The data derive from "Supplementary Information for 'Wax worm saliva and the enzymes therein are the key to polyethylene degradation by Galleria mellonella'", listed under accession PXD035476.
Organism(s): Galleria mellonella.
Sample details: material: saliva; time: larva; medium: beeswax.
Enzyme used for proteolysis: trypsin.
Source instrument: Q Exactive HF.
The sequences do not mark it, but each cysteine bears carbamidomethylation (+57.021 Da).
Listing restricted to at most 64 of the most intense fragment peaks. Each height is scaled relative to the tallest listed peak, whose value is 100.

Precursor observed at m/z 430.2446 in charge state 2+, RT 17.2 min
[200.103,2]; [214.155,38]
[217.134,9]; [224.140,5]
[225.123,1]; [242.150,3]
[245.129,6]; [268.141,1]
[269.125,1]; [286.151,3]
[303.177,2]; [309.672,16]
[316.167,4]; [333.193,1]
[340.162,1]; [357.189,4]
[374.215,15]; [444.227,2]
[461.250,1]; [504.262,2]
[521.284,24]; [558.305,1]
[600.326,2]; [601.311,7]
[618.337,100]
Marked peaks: y2 +QR = 303.18 | y3 +A = 374.22 | y4 +F = 521.28 | y5 +P = 618.34 | y5^2 = 309.67 | b2 +QI = 242.15 | y2-NH3 = 286.15 | y3-NH3 = 357.19 | y4-NH3 = 504.26 | y5-NH3 = 601.31 | b2-H2O = 224.14 | b2-NH3 = 225.12 | a2 = 214.16 | int. AQ = 200.10 | int. PF-CO = 217.13 | int. PF = 245.13 | int. PFA = 316.17 | int. PFAQ = 444.23
Peptide matches:
1) QIPFAQR (prob. 50%)
2) QLPFAQR (prob. 50%)
These differ only by I and L, which have the same mass.
Measured neutral mass: 858.475 Da